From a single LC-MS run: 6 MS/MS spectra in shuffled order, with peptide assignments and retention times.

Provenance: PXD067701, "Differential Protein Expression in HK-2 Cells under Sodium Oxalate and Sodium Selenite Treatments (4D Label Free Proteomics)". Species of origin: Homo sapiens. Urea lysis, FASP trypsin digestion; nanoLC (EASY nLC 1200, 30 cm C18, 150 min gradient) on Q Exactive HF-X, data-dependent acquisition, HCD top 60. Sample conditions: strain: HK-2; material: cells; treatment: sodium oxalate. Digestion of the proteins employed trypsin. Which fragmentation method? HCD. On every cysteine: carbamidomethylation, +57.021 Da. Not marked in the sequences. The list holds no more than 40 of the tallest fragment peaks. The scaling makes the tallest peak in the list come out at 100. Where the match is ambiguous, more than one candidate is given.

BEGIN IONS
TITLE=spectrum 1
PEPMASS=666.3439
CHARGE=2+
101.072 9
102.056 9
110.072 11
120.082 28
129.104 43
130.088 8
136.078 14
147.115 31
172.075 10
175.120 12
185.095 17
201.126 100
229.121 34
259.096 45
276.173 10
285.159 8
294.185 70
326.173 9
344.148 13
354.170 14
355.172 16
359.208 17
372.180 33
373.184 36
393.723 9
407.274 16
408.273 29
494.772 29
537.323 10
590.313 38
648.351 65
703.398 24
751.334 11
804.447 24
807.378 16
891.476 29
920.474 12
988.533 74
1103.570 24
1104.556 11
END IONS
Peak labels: 101.072 Imm-Q | 175.120 y1 | 185.095 PS internal | 201.126 a2 | 229.121 b2 | 326.173 IDP internal | 344.148 b3 | 393.723 y6-H2O++ | 494.772 y8++ | 590.313 y4 | 703.398 y5 | 804.447 y6 | 891.476 y7 | 988.533 y8 | 1103.570 y9
Sequence: DIDPSTITWQR (almost certain, 99%)
Retention time: 48.7 min

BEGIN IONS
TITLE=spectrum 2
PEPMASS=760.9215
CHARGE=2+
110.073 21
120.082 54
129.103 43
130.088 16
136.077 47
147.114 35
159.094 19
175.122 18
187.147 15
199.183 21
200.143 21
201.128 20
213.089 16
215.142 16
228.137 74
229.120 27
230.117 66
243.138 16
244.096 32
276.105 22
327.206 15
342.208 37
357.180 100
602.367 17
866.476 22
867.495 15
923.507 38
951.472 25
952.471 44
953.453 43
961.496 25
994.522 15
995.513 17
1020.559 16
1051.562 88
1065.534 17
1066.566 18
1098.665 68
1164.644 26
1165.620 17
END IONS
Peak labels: 120.082 Imm-F | 129.103 y1-H2O | 130.088 y1-NH3 | 147.114 y1 | 200.143 a2 | 228.137 b2 | 357.180 b3 | 866.476 y7 | 923.507 y8 | 994.522 y9 | 1051.562 y10 | 1164.644 y11
Sequence: INEIGAGPFSQFIK (almost certain, 99%)
Retention time: 98.5 min

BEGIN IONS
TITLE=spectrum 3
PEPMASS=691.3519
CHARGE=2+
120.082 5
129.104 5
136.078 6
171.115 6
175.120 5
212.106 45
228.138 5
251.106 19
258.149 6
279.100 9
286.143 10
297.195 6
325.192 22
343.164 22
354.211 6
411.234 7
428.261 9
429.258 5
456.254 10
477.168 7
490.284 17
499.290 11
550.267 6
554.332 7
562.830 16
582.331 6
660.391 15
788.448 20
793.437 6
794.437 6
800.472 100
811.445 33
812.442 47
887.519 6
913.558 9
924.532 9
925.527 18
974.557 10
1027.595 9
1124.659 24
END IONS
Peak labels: 120.082 Imm-F | 136.078 Imm-Y | 175.120 y1 | 251.106 a2 | 279.100 b2 | 477.168 b4-H2O | 490.284 y4 | 660.391 y6 | 788.448 y7 | 887.519 y8 | 974.557 y9
Sequence: DYESVQGLPAFR (almost certain, 99%)
Retention time: 60.7 min

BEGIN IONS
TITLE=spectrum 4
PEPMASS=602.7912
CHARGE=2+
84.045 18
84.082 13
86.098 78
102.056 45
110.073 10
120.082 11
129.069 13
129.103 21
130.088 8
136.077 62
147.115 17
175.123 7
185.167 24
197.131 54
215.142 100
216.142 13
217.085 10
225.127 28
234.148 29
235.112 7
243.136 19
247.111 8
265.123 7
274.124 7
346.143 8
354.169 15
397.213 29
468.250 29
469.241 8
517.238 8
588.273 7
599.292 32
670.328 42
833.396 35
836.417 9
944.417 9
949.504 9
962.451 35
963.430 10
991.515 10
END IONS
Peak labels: 84.045 Imm-E-H2O | 84.082 Imm-K-NH3 | 86.098 Imm-L/I | 102.056 a1 | 129.103 y1-H2O | 130.088 y1-NH3 | 136.077 Imm-Y | 147.115 y1 | 215.142 a2 | 225.127 b2-H2O | 234.148 y2 | 235.112 YA internal | 243.136 b2 | 274.124 AMA internal | 354.169 b3-H2O | 397.213 y3 | 468.250 y4 | 517.238 b4-H2O | 588.273 b5-H2O | 599.292 y5 | 670.328 y6 | 833.396 y7
Sequence: EIEYAMAYSK (almost certain, 99%)
Retention time: 26.7 min

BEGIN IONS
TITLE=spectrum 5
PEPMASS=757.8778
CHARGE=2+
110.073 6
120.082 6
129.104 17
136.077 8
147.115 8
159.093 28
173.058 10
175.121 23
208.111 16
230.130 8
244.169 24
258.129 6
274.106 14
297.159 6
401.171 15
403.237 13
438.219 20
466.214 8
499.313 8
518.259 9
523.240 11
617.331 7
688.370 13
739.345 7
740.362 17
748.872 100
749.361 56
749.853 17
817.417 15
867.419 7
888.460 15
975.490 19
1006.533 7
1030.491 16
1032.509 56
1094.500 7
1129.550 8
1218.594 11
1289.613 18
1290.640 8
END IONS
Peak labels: 159.093 Imm-W | 175.121 y1 | 208.111 b2-H2O | 258.129 AW internal | 297.159 b3 | 403.237 y3 | 466.214 b4-NH3 | 518.259 y4 | 523.240 b5-NH3 | 617.331 y5 | 688.370 y6 | 748.872 precursor-H2O++ | 749.361 precursor-NH3++ | 817.417 y7 | 888.460 y8 | 975.490 y9 | 1032.509 y10 | 1094.500 b11-H2O | 1218.594 y11 | 1289.613 y12
Sequence: QPAWGSAEAVDIDR (almost certain, 99%)
Retention time: 38.0 min

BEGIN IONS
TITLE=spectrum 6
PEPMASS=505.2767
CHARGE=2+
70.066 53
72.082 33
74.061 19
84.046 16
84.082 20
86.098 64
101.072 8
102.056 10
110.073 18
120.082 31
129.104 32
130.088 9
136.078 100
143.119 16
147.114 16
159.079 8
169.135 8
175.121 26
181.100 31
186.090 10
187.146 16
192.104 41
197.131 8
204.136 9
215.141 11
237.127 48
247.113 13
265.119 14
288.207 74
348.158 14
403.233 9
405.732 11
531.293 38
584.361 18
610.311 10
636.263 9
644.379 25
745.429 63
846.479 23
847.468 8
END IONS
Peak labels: 74.061 Imm-T | 84.046 Imm-Q-NH3 | 86.098 Imm-L/I | 101.072 Imm-Q | 136.078 Imm-Y | 175.121 y1 | 187.146 TI-CO internal | 197.131 TI-H2O internal | 215.141 TI internal | 237.127 a2 | 247.113 b2-H2O | 265.119 b2 | 288.207 y2 | 348.158 b3-H2O | 403.233 y3 | 531.293 y4 | 644.379 y5 | 745.429 y6 | 846.479 y7
Sequence: YTTIQDLR (almost certain, 99%)
Retention time: 22.8 min